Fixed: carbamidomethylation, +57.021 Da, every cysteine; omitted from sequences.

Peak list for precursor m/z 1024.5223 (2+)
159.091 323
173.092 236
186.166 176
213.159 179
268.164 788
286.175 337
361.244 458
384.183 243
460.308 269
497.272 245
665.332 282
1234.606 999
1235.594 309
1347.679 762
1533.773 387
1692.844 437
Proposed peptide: ATIAGTWLEDNMADVVTIK
How sure: strong
Chemical formula: C90H146N22O30S | Theoretical neutral mass: 2047.0296 Da | Matched intensity: 79% | Measured neutral mass: 2047.030 Da | Order taken from the database: A1-T2, A4-T6, E9-V15, T17-K19
Marked peaks: 159.091 -> immonium W, 173.092 -> b2, 268.164 -> b3-H2O, 286.175 -> b3, 361.244 -> y3, 460.308 -> y4, 497.272 -> b6-H2O, 665.332 -> y12-H2O(2+), 1234.606 -> y11, 1347.679 -> y12, 1533.773 -> y13

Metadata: The sample material stems from Pseudomonas aeruginosa PAO1. The digesting enzyme was trypsin. For these measurements the instrument was Q Exactive.